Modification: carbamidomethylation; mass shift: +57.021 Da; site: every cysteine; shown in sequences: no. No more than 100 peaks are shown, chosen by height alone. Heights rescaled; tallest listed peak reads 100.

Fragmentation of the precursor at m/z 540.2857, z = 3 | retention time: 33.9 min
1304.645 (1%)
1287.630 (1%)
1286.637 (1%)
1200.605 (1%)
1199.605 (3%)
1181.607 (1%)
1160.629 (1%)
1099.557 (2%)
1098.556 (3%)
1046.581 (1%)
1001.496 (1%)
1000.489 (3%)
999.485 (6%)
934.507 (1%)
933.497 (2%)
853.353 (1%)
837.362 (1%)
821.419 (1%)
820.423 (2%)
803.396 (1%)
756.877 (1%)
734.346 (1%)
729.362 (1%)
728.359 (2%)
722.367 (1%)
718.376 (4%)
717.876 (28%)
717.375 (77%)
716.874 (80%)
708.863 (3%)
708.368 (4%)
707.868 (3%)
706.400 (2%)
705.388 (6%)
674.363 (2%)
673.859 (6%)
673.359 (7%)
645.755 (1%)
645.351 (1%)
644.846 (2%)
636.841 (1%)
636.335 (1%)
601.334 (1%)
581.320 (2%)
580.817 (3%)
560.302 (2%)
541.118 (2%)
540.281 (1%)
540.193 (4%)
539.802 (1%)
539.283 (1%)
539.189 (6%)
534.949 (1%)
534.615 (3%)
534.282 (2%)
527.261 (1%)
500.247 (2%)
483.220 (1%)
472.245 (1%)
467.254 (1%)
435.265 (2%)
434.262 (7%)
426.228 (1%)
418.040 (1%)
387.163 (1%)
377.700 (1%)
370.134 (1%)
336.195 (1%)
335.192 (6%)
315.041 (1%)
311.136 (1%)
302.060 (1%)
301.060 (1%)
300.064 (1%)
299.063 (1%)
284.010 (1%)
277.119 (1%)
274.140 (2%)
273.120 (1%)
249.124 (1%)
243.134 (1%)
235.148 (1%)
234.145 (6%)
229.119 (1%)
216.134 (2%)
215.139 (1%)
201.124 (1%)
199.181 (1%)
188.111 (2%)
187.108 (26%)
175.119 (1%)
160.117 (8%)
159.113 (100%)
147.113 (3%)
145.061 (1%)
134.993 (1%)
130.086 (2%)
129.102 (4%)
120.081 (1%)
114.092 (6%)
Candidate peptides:
1. SVSGQNLLDRDVTSK, 0.99
Calculated monoisotopic mass: 1617.8322 Da; Share of listed intensity explained: 85%; Protein: Copine-2 (CPNE2, Q96FN4); Position in protein: 29-43; Organism: Homo sapiens
Interpreted peaks: 147.11 -> y1+, 234.15 -> y2+, 335.19 -> y3+, 434.26 -> y4+, 705.39 -> y6+, 820.42 -> y7+, 933.50 -> y8+, 467.25 -> y8++, 1046.58 -> y9+, 1160.63 -> y10+, 580.82 -> y10++, 644.85 -> y11++, 673.36 -> y12++, 716.87 -> y13++, 187.11 -> b2+, 274.14 -> b3+, 129.10 -> y1-H2O+, 130.09 -> y1-NH3+, 216.13 -> y2-H2O+, 803.40 -> y7-NH3+, 636.34 -> y11-NH3++, 707.87 -> y13-H2O++, 728.36 -> b14-NH3++, 159.11 -> a2+, 534.28 -> parent-H2O+++, 534.62 -> parent-NH3+++, 145.06 -> SG internal, 201.12 -> VT internal, 229.12 -> LD internal, 273.12 -> SGQ internal, 387.16 -> DRD internal, 500.25 -> LDRD internal, 160.12 -> a2+ isotope, 188.11 -> b2+ isotope, 235.15 -> y2+ isotope, 336.20 -> y3+ isotope, 435.27 -> y4+ isotope, 534.95 -> parent-NH3+++ isotope, 581.32 -> y10++ isotope, 636.84 -> y11-NH3++ isotope, 645.35 -> y11++ isotope, 673.86 -> y12++ isotope, 674.36 -> y12++ 2nd isotope, 708.37 -> y13-H2O++ isotope, 708.86 -> y13-H2O++ 2nd isotope, 717.38 -> y13++ isotope, 717.88 -> y13++ 2nd isotope, 718.38 -> y13++ 3rd isotope, 821.42 -> y7+ isotope, 934.51 -> y8+ isotope

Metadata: Organism(s): Homo sapiens. These are HCD spectra.